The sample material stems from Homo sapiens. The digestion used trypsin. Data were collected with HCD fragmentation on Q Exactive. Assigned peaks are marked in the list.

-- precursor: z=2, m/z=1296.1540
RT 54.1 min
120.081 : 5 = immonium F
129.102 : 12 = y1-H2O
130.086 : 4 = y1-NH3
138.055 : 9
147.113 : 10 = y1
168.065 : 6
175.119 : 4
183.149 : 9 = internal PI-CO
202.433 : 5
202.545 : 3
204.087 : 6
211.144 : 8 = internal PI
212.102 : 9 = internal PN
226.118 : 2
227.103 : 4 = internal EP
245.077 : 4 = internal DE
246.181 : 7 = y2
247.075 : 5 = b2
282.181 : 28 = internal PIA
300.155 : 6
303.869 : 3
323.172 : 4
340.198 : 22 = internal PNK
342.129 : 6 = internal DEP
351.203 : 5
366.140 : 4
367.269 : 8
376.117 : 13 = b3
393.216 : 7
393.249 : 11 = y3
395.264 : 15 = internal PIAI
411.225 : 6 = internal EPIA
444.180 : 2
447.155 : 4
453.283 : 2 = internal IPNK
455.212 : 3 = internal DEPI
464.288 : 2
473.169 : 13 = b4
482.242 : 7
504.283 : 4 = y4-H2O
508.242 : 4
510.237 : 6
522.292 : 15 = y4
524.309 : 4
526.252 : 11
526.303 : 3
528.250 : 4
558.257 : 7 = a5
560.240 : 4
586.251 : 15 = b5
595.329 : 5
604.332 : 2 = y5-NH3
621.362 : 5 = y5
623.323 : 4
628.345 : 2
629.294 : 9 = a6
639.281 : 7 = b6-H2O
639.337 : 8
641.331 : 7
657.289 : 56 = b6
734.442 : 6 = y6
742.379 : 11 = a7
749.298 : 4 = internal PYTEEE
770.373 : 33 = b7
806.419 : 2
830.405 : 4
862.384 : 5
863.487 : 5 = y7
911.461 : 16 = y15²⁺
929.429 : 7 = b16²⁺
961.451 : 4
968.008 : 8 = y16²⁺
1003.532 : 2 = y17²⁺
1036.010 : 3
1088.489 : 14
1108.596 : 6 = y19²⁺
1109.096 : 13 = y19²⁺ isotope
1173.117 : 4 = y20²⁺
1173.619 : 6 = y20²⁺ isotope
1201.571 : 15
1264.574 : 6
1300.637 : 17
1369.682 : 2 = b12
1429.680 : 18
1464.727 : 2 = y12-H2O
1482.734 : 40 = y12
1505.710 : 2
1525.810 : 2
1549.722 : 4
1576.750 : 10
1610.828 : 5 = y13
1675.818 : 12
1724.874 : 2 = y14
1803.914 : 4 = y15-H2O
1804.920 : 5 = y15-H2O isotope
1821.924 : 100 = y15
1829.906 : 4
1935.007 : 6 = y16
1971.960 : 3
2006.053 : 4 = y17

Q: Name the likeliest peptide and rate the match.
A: MDEPIAIPNKPYTEEELVEFVK (confidence 0.99)

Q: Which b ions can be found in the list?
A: b2, b3, b4, b5, b6, b7, b12 and b16.